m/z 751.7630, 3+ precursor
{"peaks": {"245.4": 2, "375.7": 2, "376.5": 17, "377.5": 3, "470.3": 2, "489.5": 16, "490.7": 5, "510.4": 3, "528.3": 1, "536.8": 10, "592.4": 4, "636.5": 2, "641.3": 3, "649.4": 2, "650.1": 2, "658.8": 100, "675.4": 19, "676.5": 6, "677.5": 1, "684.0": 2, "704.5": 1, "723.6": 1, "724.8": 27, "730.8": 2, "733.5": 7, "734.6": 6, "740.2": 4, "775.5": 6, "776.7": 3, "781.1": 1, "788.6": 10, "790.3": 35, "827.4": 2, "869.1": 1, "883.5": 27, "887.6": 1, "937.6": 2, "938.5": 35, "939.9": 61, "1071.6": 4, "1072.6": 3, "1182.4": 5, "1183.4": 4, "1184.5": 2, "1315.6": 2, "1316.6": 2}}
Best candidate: [TMT6plex]-VVFEAYPM[Oxidation]PSVLWLK[TMT6plex]
Match probability: 99%
Calculated mass: 2252.2685 Da; Mass error: -0.6 ppm; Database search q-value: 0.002; Source protein: Platelet-derived growth factor receptor beta (Pdgfrb, P05622); Protein's organism: Mus musculus; Precursor neutral mass: 2252.267 Da; Residues the ladder does not order: V1-E4, P7-M8, P9-V11
Annotated peaks: y9 2+ = 658.8, b14 2+ = 939.9, b6 = 938.5, b12 2+ = 790.3, b11-H2O 2+ or b11-NH3 2+ = 724.8, y3 = 675.4, y1 = 376.5, y2 = 489.5, y4 = 788.6, y7 2+ = 536.8, b11 2+ = 733.5, y3 isotope = 676.5, y2 isotope = 490.7, y7 = 1071.6, y10 2+ = 740.2, y1 isotope = 377.5, y7 isotope = 1072.6, b4 = 704.5

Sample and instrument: Biological source: Mus musculus. Lysate methanol-precipitated, dissolved in urea, reduced with TCEP, alkylated with iodoacetamide, biotinylated proteins enriched on streptavidin beads, trypsin digested, TMT labeled and pooled; EASY PepMap RSLC C18 nanoLC on Orbitrap Fusion Tribrid. Experimental condition: strain: C2C12; material: myoblast cells; treatment: APEX-galectin-1 proximity labeling; extract: streptavidin enrichment of biotinylated proteins. Digestion protease: trypsin. Instrument: Orbitrap Fusion; fragmentation: CID. Fragment tolerance: 0.5 m/z.